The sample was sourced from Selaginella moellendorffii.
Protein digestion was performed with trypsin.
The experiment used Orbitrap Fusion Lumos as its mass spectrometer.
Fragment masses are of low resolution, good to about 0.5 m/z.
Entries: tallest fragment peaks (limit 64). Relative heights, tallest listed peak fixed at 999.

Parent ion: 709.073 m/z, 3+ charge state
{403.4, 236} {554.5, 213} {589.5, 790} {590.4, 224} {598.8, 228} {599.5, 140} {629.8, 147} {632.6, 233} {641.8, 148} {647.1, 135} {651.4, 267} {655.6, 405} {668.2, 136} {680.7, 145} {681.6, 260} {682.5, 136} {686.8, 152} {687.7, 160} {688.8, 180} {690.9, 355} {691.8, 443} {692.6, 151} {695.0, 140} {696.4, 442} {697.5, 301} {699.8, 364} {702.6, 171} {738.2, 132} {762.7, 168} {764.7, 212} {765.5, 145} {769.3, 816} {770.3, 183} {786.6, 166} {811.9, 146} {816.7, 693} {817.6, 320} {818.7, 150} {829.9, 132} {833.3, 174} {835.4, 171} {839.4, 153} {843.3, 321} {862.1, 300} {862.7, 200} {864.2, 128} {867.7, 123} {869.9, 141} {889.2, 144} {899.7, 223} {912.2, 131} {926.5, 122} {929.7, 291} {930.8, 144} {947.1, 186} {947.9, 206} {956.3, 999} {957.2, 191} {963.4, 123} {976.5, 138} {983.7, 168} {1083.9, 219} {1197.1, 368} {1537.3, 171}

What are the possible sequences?
TIILLNQATDIINLWQQK 99%

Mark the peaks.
[(403.4, "y3"), (554.5, "b5"), (589.5, "y4"), (590.4, "y4+i"), (655.6, "b12(2+)"), (702.6, "y5"), (769.3, "b14(2+)"), (786.6, "y13(2+)"), (816.7, "y6"), (817.6, "y6+i"), (843.3, "y14(2+)"), (862.1, "b15(2+)"), (867.7, "b8"), (899.7, "y15(2+)"), (926.5, "b16(2+)"), (929.7, "y7"), (930.8, "y7+i"), (956.3, "y16(2+)")]